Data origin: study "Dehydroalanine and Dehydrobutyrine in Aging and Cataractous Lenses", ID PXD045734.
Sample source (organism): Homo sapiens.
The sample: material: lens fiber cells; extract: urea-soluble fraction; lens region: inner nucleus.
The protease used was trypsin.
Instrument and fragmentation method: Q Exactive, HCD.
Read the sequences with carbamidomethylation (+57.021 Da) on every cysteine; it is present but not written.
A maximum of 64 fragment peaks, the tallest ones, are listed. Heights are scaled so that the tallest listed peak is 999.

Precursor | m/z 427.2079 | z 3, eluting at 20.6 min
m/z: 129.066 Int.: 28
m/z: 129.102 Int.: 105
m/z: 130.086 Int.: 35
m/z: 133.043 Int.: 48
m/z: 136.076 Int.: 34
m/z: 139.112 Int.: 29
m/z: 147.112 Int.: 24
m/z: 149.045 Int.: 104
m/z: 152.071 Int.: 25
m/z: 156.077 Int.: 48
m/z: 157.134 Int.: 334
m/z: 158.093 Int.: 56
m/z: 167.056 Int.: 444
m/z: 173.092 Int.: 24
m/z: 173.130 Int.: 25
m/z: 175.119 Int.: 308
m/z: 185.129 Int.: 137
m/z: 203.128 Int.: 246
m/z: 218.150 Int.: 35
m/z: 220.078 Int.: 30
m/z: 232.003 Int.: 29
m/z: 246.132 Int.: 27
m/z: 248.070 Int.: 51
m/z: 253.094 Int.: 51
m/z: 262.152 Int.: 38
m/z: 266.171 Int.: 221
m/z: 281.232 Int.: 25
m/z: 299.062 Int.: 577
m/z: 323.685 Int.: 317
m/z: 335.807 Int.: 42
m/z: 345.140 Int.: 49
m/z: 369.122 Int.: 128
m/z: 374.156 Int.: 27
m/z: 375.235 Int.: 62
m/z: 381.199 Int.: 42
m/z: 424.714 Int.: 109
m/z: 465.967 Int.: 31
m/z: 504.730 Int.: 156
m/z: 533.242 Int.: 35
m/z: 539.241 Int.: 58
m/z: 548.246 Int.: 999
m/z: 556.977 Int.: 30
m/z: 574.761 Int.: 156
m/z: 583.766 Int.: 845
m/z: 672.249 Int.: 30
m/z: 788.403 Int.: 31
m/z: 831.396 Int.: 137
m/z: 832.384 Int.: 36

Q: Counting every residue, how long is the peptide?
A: Its length is 11 residues.

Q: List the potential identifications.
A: LASCSDDRTVR (prob. 99%)

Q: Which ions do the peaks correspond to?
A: 548.246 is y9++, 583.766 is y10++, 157.134 is a2, 323.685 is y5++, 175.119 is y1, 266.171 is y4++, 504.730 is y8++, 574.761 is y10-H2O++, 831.396 is y7-NH3, 185.129 is b2, 424.714 is y7++, 375.235 is y3, 539.241 is y9-H2O++, 158.093 is y1-NH3, 248.070 is int SC, 133.043 is C(cam) immonium, 381.199 is y6++

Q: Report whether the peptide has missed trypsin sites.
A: missed=1; after R8.

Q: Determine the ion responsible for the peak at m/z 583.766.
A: m/z 583.766 is labelled y10++, which refers to the last 10 residues (ASCSDDRTVR), charge 2+.